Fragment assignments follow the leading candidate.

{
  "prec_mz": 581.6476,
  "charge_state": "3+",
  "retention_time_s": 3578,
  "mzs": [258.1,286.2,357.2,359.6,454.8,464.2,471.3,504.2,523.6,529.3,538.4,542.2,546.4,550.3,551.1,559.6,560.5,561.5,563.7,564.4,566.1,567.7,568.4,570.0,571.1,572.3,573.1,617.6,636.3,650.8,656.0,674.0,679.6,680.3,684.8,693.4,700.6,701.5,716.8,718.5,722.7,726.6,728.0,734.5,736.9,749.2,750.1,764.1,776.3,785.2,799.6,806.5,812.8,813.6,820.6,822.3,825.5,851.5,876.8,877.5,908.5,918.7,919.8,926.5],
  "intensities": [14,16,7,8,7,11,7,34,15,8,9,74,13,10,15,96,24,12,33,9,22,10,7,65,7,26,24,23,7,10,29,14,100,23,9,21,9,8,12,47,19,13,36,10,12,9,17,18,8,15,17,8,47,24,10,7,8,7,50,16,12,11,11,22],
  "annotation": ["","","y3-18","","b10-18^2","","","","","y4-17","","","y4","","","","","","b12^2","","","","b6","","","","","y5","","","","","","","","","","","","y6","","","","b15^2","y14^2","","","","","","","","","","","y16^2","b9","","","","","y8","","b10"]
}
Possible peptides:
#1 VGNPTVEGATVTAK(carb)VEK: 90%
Mods: carbamylation on K14; Precursor error: -0.0 ppm; Share of listed intensity explained: 17%; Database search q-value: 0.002; From protein: Large ribosomal subunit protein bL21 (rplU, P26908); Protein's organism: Bacillus subtilis; Precursor neutral mass: 1741.921 Da; Order not fixed by the main ion series: G2-N3, P4-V6, E7-A9, K14-V15, E16-K17

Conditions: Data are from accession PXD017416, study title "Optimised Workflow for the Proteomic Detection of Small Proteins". Species: Bacillus subtilis subsp. subtilis str. 168. Recorded for this sample: strain: 168 trp+; material: cells; extract: Lys-C digest; method: LTQ Orbitrap Elite, CID. The fragmentation method was CID. The fragment scans are low resolution (about ±0.5 m/z).